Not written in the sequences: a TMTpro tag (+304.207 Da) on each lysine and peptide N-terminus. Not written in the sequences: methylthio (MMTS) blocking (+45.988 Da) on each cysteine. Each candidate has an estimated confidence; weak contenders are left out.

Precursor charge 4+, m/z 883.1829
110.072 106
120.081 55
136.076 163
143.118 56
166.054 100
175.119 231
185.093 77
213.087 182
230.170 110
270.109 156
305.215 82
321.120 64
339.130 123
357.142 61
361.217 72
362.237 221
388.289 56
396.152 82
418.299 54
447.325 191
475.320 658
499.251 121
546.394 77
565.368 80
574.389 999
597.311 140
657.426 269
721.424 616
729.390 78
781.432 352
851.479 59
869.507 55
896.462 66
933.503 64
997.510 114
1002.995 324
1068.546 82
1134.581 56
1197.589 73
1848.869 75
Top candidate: GIVM(ox)PDGSGIYDPCEKEATDAIGHLDR (prob. 0.99)
Mods: oxidation on M4
Chemical formula: C138[13C]14H243N35[15N]4O50S3
Theoretical neutral mass: 3528.7184 Da
Intensity explained: 82%
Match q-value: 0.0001
Species: Homo sapiens
Neutral mass: 3528.702 Da
Order not fixed by the main ion series: P5-D6, G7-G9, I10-D12, P13-K16, A21-I22, G23-D26
Annotation: 110.072 = Imm-H, 136.076 = Imm-Y, 175.119 = y1, 185.093 = internal-PD-CO, 213.087 = internal-PD, 270.109 = internal-PDG, 305.215 = cleaved tag, 357.142 = internal-PDGS, 362.237 = b1, 447.325 = a2, 475.320 = b2, 546.394 = a3, 574.389 = b3, 597.311 = y5, 657.426 = b4-CH4SO, 721.424 = b4, 781.432 = y7, 869.507 = b6-CH4SO, 896.462 = y8, 933.503 = b6, 997.510 = y9, 1002.995 = y15^2, 1068.546 = y10, 1134.581 = b9, 1197.589 = y11

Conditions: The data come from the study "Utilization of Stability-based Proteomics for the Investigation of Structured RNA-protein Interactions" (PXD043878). Taxonomy: Homo sapiens. Sample conditions: strain: LNCaP; material: nuclear lysate. Protease: trypsin. The mass spectrometer used was Orbitrap Exploris 480, with HCD as the fragmentation method.